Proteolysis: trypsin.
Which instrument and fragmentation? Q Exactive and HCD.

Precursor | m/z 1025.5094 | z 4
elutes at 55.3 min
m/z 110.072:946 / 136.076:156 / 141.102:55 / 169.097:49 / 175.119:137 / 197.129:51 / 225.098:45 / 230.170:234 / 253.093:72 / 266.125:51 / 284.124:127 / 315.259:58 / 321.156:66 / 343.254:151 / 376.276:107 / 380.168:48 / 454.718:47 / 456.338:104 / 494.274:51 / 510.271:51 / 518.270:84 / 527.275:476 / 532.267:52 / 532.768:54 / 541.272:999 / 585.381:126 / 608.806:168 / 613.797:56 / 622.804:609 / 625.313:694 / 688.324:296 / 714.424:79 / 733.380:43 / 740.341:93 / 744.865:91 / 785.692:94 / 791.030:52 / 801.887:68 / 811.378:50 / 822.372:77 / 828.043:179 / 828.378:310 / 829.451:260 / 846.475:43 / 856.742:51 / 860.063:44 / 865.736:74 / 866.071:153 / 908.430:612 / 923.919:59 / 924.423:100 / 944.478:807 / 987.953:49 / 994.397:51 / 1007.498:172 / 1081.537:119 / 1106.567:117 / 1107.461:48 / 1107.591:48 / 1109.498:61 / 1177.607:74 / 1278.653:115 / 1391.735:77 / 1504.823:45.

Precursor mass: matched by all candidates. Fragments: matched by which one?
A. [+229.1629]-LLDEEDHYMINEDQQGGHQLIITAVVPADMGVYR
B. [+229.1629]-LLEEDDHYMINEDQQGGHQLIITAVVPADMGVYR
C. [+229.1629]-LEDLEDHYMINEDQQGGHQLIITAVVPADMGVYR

B

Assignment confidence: 99%
Identified fragments: 110.072 Imm-H, 136.076 Imm-Y, 141.102 internal-PA-CO, 169.097 internal-PA, 175.119 y1, 197.129 internal-VP, 225.098 internal-DH-CO, 230.170 tag ion, 253.093 internal-DH, 266.125 internal-HQ, 284.124 internal-PAD, 315.259 a1, 321.156 y2-NH3, 343.254 b1, 380.168 internal-QGGH, 454.718 y8 2+, 456.338 b2, 494.274 y4, 532.267 b7-H2O 2+, 532.768 b7-H2O 2+ M+1, 541.272 b7 2+, 585.381 b3, 613.797 b8-H2O 2+, 622.804 b8 2+, 625.313 y5, 688.324 b9 2+, 714.424 b4, 740.341 y6, 744.865 b10 2+, 801.887 b11 2+, 811.378 y7, 828.043 b19 3+, 828.378 b19 3+ M+1, 829.451 b5, 865.736 b20 3+, 866.071 b20 3+ M+1, 908.430 y8, 923.919 b13 2+, 924.423 b13 2+ M+1, 944.478 b6, 987.953 b14 2+, 1007.498 y9, 1081.537 b7, 1106.567 y10, 1177.607 y11, 1278.653 y12, 1391.735 y13, 1504.823 y14